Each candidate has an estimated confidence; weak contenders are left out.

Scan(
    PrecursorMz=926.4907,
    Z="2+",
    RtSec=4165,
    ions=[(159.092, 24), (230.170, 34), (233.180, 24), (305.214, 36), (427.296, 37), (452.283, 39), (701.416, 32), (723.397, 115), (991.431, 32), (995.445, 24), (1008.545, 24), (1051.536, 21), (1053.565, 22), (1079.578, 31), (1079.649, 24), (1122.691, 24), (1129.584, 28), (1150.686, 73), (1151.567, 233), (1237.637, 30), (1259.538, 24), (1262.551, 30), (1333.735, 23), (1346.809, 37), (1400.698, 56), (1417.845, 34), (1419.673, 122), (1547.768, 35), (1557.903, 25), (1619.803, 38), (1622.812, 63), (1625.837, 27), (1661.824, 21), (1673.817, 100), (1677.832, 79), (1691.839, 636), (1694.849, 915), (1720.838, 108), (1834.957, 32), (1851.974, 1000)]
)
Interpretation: (tmtpro)-FYSVNVDYSK(tmtpro) and a sodium ion in place of a proton (+21.982 Da), position not fixed by the fragments
Certainty: low
Neutral mass: 1850.967 Da
Peak annotations: tag ion 305.21, b1 452.28, y3 701.42, y6 1051.54, b7 1151.57, y8 1237.64, y9 1400.70, prec 1851.97

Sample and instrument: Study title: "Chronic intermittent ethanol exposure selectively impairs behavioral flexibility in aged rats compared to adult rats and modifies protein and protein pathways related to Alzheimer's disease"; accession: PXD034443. The sample was sourced from Rattus norvegicus. Sample details: material: hippocampus; time: aged (70 weeks old at start); tmt mix: ethanol gavage and water gavage rats; fraction: 12. The digest was prepared with trypsin. Note that the instrument was Q Exactive HF.